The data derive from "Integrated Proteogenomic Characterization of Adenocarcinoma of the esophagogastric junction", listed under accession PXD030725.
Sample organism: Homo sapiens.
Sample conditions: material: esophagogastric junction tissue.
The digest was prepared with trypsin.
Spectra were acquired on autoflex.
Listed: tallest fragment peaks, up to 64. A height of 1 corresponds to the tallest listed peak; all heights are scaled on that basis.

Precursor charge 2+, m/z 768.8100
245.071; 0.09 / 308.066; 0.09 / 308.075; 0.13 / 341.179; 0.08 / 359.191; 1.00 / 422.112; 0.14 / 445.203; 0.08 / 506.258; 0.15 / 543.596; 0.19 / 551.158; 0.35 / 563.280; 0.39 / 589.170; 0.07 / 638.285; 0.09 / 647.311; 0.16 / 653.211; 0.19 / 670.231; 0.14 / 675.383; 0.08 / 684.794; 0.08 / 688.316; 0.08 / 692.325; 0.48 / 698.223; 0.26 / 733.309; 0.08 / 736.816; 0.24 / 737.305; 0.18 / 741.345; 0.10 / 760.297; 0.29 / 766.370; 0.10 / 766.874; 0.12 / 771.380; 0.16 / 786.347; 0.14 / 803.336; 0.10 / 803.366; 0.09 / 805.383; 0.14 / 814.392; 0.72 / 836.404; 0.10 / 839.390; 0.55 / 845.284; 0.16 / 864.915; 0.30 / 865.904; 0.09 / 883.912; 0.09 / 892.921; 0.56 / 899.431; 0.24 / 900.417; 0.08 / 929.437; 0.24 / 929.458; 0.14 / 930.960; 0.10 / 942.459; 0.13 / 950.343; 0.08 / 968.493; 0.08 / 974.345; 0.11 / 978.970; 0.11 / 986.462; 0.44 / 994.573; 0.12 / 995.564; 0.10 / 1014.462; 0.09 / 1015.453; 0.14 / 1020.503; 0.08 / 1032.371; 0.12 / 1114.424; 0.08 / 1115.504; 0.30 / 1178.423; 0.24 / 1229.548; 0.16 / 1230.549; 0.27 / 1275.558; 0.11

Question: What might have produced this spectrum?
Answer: M[Oxidation]C[Carbamidomethyl]NEFFEGFPDK
ID confidence: high

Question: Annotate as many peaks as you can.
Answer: 308.08 (b2); 341.18 (y3-H2O); 359.19 (y3); 422.11 (b3); 506.26 (y4); 551.16 (b4); 563.28 (y5); 670.23 (a5); 692.33 (y6); 698.22 (b5); 760.30 (prec-NH3++); 839.39 (y7); 845.28 (b6); 974.35 (b7); 986.46 (y8); 1114.42 (b9-CH4SO); 1115.50 (y9); 1178.42 (b9); 1229.55 (y10)

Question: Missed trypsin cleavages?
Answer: Zero.

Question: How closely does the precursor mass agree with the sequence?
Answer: The m/z calculates to 768.8103, so the error is -0.4 ppm.